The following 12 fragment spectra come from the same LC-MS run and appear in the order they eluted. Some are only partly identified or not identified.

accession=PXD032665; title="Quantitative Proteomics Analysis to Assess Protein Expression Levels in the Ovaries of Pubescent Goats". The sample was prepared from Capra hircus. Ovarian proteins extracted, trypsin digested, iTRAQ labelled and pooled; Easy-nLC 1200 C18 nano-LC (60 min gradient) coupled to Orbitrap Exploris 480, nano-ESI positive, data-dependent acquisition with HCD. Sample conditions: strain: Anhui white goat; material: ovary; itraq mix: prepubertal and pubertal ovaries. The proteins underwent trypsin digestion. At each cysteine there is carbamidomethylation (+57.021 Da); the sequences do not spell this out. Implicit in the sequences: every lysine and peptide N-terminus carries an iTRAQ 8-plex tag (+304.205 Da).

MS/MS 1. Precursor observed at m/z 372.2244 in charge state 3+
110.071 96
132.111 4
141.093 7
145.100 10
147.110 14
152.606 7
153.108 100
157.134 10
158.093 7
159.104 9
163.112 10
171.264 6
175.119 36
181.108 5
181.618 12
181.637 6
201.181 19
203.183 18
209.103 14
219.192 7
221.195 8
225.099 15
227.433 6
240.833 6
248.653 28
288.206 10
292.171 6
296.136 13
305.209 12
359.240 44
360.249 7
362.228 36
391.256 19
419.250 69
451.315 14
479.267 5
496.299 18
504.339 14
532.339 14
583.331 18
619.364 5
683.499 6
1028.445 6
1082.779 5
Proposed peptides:
#1 GGLSHALR (0.99)
Monoisotopic mass: 1113.6561 Da
Error: -4.3 ppm
Cleavages seen: 7 of 7
Observed mass: 1113.651 Da
Fragment annotation:
* 110.071 = H immonium
* 158.093 = y1-17
* 175.119 = y1
* 181.108 = int(HA-28)
* 209.103 = int(HA)
* 225.099 = int(SH)
* 248.653 = y4^2+
* 288.206 = y2
* 292.171 = y5^2+
* 296.136 = int(SHA)
* 359.240 = y3
* 362.228 = b1
* 391.256 = a2
* 419.250 = b2
* 479.267 = y4-17
* 496.299 = y4
* 504.339 = a3
* 532.339 = b3
* 583.331 = y5
* 619.364 = b4

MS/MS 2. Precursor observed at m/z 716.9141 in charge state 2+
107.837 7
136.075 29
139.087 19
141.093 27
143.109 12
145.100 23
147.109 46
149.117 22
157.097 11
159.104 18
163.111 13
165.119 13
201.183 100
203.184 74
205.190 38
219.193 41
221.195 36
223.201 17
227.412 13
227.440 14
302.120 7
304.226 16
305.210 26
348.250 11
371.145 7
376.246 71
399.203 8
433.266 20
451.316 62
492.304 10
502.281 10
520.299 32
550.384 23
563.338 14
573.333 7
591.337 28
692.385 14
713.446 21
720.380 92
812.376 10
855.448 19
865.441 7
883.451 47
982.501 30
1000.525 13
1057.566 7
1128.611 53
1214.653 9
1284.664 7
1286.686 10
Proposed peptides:
#1 AGSAEYVK (0.99)
Monoisotopic mass: 1431.8183 Da
Error: -3.2 ppm
Cleavages seen: 7 of 7
Observed mass: 1431.814 Da
Fragment annotation:
* 136.075 = Y immonium
* 305.210 = tag ion
* 348.250 = a1
* 376.246 = b1
* 433.266 = b2
* 451.316 = y1
* 492.304 = a3
* 502.281 = b3-18
* 520.299 = b3
* 550.384 = y2
* 563.338 = a4
* 573.333 = b4-18
* 591.337 = b4
* 692.385 = a5
* 713.446 = y3
* 720.380 = b5
* 855.448 = a6
* 865.441 = b6-18
* 883.451 = b6
* 982.501 = b7
* 1057.566 = y7

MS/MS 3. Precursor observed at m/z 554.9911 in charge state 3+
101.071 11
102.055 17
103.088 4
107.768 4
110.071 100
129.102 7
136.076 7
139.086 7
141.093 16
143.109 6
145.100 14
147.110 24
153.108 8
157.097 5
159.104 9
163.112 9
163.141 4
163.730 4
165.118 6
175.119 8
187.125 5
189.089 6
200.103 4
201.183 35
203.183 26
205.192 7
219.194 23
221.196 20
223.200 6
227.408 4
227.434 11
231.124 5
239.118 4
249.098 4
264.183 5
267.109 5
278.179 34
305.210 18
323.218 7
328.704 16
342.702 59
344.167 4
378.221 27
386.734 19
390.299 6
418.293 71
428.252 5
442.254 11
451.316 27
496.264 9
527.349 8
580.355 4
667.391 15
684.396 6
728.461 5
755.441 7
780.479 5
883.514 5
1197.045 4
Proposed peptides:
#1 LHEAQLSEK (0.99)
Monoisotopic mass: 1661.9562 Da
Error: -2.8 ppm
Cleavages seen: 8 of 8
Observed mass: 1661.951 Da
Fragment annotation:
* 101.071 = Q immonium
* 102.055 = E immonium
* 110.071 = H immonium
* 200.103 = int(AQ)
* 249.098 = int(HE-18)
* 267.109 = int(HE)
* 278.179 = b2^2+
* 305.210 = tag ion
* 342.702 = b3^2+
* 378.221 = b4^2+
* 390.299 = a1
* 418.293 = b1
* 442.254 = b5^2+
* 451.316 = y1
* 580.355 = y2
* 667.391 = y3
* 684.396 = b3
* 755.441 = b4
* 780.479 = y4

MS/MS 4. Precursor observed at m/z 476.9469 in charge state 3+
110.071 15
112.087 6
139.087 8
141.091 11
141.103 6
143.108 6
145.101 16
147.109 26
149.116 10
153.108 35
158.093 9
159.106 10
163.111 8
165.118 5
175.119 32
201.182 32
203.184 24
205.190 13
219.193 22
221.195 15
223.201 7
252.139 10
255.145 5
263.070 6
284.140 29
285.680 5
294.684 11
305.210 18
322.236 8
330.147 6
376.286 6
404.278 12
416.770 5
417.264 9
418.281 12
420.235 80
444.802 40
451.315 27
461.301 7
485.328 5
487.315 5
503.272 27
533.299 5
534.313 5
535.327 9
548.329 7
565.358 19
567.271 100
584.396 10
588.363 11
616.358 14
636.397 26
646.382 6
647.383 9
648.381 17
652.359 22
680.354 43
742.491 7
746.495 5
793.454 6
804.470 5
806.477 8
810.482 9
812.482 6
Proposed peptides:
#1 DM[Oxidation]LLANK (0.99)
Monoisotopic mass: 1427.8268 Da
Error: -5.5 ppm
Cleavages seen: 6 of 6
Protein match: Large ribosomal subunit protein uL10 (RPLP0, A0A8C2RIA3)
Location: 100-106
Observed mass: 1427.819 Da
Fragment annotation:
* 305.210 = tag ion
* 420.235 = b1
* 451.315 = y1
* 503.272 = b2-64
* 548.329 = y2-17
* 565.358 = y2
* 567.271 = b2
* 616.358 = b3-64
* 636.397 = y3
* 652.359 = a3
* 680.354 = b3

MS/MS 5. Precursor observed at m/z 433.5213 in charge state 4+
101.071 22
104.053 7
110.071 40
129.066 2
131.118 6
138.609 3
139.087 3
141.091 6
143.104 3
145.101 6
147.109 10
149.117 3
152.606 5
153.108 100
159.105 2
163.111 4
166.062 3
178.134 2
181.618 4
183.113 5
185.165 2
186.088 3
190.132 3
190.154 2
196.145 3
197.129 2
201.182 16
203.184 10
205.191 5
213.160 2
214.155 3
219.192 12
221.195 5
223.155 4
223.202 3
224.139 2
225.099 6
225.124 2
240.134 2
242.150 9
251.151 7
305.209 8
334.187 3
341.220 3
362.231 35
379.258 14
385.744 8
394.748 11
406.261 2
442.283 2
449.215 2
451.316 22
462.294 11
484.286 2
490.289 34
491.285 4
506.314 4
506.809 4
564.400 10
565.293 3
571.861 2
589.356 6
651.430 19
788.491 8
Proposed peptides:
#1 GQVLQLHSLK (0.99)
Monoisotopic mass: 1730.0664 Da
Error: -6.0 ppm
Cleavages seen: 7 of 9
Observed mass: 1730.056 Da
Fragment annotation:
* 101.071 = Q immonium
* 110.071 = H immonium
* 305.209 = tag ion
* 341.220 = int(QVL)
* 362.231 = b1
* 385.744 = y4-18^2+
* 394.748 = y4^2+
* 442.283 = y5-18^2+
* 451.316 = y1
* 462.294 = a2
* 490.289 = b2
* 506.314 = y6-18^2+
* 506.809 = y6-17^2+
* 564.400 = y2
* 571.861 = y7^2+
* 589.356 = b3
* 651.430 = y3
* 788.491 = y4

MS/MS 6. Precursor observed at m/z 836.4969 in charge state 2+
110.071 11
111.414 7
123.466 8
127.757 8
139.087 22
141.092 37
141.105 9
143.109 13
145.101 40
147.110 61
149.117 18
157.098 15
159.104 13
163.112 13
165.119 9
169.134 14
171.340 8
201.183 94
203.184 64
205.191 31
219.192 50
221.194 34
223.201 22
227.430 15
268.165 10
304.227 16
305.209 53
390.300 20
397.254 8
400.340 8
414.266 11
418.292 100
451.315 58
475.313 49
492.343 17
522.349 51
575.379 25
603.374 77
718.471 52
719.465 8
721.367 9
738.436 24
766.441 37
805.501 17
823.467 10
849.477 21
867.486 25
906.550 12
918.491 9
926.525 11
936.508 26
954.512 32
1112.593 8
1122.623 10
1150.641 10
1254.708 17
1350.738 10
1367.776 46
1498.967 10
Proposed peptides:
#1 LGQYTSPVAK (0.99)
Monoisotopic mass: 1670.9817 Da
Error: -1.5 ppm
Cleavages seen: 8 of 9
Observed mass: 1670.979 Da
Fragment annotation:
* 268.165 = int(PVA)
* 305.209 = tag ion
* 390.300 = a1
* 418.292 = b1
* 451.315 = y1
* 475.313 = b2
* 522.349 = y2
* 575.379 = a3
* 603.374 = b3
* 718.471 = y4
* 738.436 = a4
* 766.441 = b4
* 805.501 = y5
* 849.477 = b5-18
* 867.486 = b5
* 906.550 = y6
* 926.525 = a6
* 936.508 = b6-18
* 954.512 = b6
* 1150.641 = b8
* 1254.708 = y9

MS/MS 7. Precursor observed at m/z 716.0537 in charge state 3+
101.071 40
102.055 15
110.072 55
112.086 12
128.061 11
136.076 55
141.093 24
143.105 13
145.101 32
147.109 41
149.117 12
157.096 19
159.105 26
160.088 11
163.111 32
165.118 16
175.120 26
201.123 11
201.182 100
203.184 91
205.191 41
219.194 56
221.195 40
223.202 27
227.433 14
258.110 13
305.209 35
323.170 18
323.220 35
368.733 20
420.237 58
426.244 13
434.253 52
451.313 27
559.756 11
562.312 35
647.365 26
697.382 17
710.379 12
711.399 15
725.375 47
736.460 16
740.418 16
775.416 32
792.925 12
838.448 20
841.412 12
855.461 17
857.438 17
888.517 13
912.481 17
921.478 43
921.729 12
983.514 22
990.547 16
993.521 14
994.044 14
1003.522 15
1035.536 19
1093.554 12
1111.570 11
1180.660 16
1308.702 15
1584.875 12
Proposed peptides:
#1 EQYLQSIEDREK (0.99)
Monoisotopic mass: 2145.1527 Da
Error: -6.3 ppm
Cleavages seen: 8 of 11
Observed mass: 2145.139 Da
Fragment annotation:
* 101.071 = Q immonium
* 102.055 = E immonium
* 112.086 = R-17 immonium
* 136.076 = Y immonium
* 305.209 = tag ion
* 368.733 = y3^2+
* 426.244 = y4^2+
* 434.253 = b1
* 451.313 = y1
* 562.312 = b2
* 697.382 = a3
* 710.379 = parent-17^3+
* 711.399 = y9^2+
* 725.375 = b3
* 736.460 = y3
* 792.925 = y10^2+
* 838.448 = b4
* 1035.536 = b6-18
* 1180.660 = y7
* 1308.702 = y8
* 1584.875 = y10

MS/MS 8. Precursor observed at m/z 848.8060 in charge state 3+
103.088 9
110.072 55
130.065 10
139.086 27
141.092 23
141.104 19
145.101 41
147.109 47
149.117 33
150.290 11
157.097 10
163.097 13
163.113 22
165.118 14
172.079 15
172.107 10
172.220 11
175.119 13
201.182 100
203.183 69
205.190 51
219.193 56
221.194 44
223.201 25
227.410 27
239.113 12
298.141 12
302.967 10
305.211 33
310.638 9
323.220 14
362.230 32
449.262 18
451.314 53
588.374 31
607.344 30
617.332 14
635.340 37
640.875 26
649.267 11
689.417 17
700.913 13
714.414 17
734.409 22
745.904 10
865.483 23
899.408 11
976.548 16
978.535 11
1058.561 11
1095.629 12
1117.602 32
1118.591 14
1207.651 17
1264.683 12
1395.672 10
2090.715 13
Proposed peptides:
#1 GSWVNKFPAEMTHK (0.99)
Monoisotopic mass: 2543.4087 Da
Error: -4.9 ppm
Cleavages seen: 9 of 13
Protein match: Serpin family D member 1 (SERPIND1, A0A452ES52)
Location: 340-353
Observed mass: 2543.396 Da
Fragment annotation:
* 110.072 = H immonium
* 305.211 = tag ion
* 362.230 = b1
* 449.262 = b2
* 451.314 = y1
* 588.374 = y2
* 607.344 = a3
* 617.332 = b3-18
* 635.340 = b3
* 640.875 = b6^2+
* 689.417 = y3
* 714.414 = b7^2+
* 734.409 = b4
* 1117.602 = y7

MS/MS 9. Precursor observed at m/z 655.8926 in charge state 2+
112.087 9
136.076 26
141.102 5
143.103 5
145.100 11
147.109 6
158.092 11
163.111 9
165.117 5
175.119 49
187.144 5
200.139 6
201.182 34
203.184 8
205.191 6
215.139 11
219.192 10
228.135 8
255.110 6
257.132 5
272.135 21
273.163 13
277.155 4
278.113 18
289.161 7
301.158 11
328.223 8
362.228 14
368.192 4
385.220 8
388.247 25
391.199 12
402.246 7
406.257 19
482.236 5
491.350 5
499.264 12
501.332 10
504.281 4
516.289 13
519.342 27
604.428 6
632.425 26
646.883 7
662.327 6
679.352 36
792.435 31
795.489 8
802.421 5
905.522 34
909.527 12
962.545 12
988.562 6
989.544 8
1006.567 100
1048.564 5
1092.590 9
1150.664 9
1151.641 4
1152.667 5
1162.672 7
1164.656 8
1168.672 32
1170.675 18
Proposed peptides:
#1 TLLYRANR (0.50)
#2 TLIYRANR (0.50)
Observed mass: 1309.771 Da
Fragment annotation under the best match:
* 112.087 = R-17 immonium
* 136.076 = Y immonium
* 158.092 = y1-17
* 175.119 = y1
* 272.135 = y2-17
* 289.161 = y2
* 406.257 = b1
* 491.350 = a2
* 499.264 = y4-17
* 501.332 = b2-18
* 516.289 = y4
* 519.342 = b2
* 604.428 = a3
* 632.425 = b3
* 646.883 = parent-18^2+
* 662.327 = y5-17
* 679.352 = y5
* 792.435 = y6
* 795.489 = b4
* 905.522 = y7

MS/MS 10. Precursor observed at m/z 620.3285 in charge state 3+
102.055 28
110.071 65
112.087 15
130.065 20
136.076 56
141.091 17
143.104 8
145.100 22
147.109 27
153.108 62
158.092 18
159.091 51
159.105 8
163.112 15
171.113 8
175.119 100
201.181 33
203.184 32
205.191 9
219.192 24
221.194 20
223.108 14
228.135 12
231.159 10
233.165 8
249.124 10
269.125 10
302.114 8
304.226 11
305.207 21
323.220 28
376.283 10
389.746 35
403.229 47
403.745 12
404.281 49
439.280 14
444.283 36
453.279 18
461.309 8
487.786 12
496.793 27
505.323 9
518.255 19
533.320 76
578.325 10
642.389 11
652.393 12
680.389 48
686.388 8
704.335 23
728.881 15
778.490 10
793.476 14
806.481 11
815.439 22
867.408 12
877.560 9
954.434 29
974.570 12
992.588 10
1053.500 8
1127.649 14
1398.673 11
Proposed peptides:
#1 RPTFVSYWDVER (0.99)
Monoisotopic mass: 1857.9680 Da
Error: -2.3 ppm
Cleavages seen: 8 of 11
Observed mass: 1857.964 Da
Fragment annotation:
* 102.055 = E immonium
* 112.087 = R-17 immonium
* 136.076 = Y immonium
* 158.092 = y1-17
* 159.091 = W immonium
* 175.119 = y1
* 231.159 = b1^2+
* 403.229 = y3
* 403.745 = b4^2+
* 453.279 = b5^2+
* 461.309 = b1
* 487.786 = b6-18^2+
* 496.793 = b6^2+
* 518.255 = y4
* 578.325 = b7^2+
* 642.389 = b3-17
* 704.335 = y5
* 728.881 = b9^2+
* 778.490 = a4
* 806.481 = b4
* 867.408 = y6
* 954.434 = y7
* 974.570 = b6-18
* 992.588 = b6
* 1053.500 = y8
* 1398.673 = y11

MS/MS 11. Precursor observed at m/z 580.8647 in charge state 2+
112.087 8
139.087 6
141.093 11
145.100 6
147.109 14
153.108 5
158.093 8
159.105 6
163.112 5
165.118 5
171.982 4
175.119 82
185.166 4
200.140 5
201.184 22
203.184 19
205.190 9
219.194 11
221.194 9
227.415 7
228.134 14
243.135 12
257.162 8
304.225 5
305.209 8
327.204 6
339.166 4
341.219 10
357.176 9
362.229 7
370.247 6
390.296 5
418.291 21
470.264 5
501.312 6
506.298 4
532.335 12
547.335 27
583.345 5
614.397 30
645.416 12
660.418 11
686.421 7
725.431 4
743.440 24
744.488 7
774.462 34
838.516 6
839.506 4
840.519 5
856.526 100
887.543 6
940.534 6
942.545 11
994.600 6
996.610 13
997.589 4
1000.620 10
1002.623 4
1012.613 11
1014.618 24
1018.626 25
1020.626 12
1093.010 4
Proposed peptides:
#1 LELNLVR (0.99)
Monoisotopic mass: 1159.7232 Da
Error: -7.2 ppm
Cleavages seen: 6 of 6
Observed mass: 1159.715 Da
Fragment annotation:
* 112.087 = R-17 immonium
* 158.093 = y1-17
* 175.119 = y1
* 257.162 = y2-17
* 305.209 = tag ion
* 327.204 = int(NLV)
* 339.166 = int(ELN-18)
* 341.219 = int(LNL)
* 357.176 = int(ELN)
* 370.247 = y3-17
* 390.296 = a1
* 418.291 = b1
* 501.312 = y4
* 547.335 = b2
* 614.397 = y5
* 660.418 = b3
* 725.431 = y6-18
* 743.440 = y6
* 774.462 = b4
* 887.543 = b5

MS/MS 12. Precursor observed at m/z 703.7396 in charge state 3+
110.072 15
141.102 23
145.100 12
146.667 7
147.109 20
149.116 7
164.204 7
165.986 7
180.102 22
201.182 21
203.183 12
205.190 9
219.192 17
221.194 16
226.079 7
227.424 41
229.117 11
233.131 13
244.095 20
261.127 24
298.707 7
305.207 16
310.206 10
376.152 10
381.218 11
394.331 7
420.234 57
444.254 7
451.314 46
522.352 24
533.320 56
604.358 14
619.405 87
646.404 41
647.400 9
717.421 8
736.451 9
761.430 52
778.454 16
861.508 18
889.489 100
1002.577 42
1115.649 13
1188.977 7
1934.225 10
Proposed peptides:
#1 DLLDQILM[Oxidation]LDPAK (0.99)
Monoisotopic mass: 2108.2013 Da
Error: -2.0 ppm
Cleavages seen: 10 of 12
Observed mass: 2108.197 Da
Fragment annotation:
* 229.117 = int(LD)
* 233.131 = int(LM[Oxidation]-28)
* 261.127 = int(LM[Oxidation])
* 310.206 = y3^2+
* 376.152 = int(M[Oxidation]LD)
* 420.234 = b1
* 451.314 = y1
* 522.352 = y2
* 533.320 = b2
* 619.405 = y3
* 646.404 = b3
* 761.430 = b4
* 889.489 = b5
* 1002.577 = b6
* 1115.649 = b7